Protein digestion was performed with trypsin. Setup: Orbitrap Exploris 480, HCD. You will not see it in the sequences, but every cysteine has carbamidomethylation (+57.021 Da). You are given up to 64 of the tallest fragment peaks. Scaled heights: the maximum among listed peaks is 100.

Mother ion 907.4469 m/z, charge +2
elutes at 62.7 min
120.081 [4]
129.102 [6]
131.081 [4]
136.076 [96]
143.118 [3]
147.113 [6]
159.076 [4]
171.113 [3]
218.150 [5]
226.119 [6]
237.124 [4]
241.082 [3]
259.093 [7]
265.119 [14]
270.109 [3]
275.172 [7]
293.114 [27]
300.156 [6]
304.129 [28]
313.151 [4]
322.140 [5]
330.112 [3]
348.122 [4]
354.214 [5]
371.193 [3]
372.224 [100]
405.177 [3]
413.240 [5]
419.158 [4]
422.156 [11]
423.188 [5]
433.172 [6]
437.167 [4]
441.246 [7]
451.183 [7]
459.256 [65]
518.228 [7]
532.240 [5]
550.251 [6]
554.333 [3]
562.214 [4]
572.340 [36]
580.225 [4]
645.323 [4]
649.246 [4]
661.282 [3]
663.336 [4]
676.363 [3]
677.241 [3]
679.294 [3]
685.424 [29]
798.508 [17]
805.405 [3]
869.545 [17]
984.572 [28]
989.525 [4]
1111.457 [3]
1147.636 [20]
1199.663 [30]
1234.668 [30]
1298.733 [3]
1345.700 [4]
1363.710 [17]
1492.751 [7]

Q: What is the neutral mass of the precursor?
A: That works out to 1812.879 Da: (m/z − 1.00728) × 2.

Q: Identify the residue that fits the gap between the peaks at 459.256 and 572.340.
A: Gap 113.084: leucine or isoleucine (L/I), residue mass 113.084.

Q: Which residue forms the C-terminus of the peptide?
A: That is lysine (K).

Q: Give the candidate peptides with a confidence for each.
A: GTYEESYDALILSPGAK
Match probability: 99%

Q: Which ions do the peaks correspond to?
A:
  372.224 y4+
  136.076 imm. Y
  459.256 y5+
  572.340 y6+
  1234.668 y12+
  685.424 y7+
  304.129 b3-H2O+
  984.572 y10+
  293.114 YE internal
  1147.636 y11+
  798.508 y8+
  869.545 y9+
  1363.710 y13+
  265.119 TY internal
  422.156 YEE internal
  451.183 b4+
  259.093 EE internal
  441.246 y5-H2O+
  1492.751 y14+
  275.172 y3+
  433.172 b4-H2O+
  300.156 DAL internal
  147.113 y1+
  226.119 PGA internal
  129.102 y1-H2O+
  218.150 y2+
  322.140 b3+
  423.188 a4+
  354.214 y4-H2O+
  413.240 DALI internal
  562.214 b5-H2O+
  313.151 SPGA internal
  649.246 b6-H2O+
  237.124 TY-CO internal
  580.225 b5+
  159.076 b2+
  1345.700 y13-H2O+
  437.167 SYDA internal
  131.081 a2+
  554.333 y6-H2O+
  241.082 EE-H2O internal
  1111.457 b10-H2O+

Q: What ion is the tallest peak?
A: m/z 372.224 is labelled y4+, which refers to the last 4 residues (PGAK), charge 1+.

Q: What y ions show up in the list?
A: y1, y2, y3, y4, y5, y6, y7, y8, y9, y10, y11, y12, y13 and y14.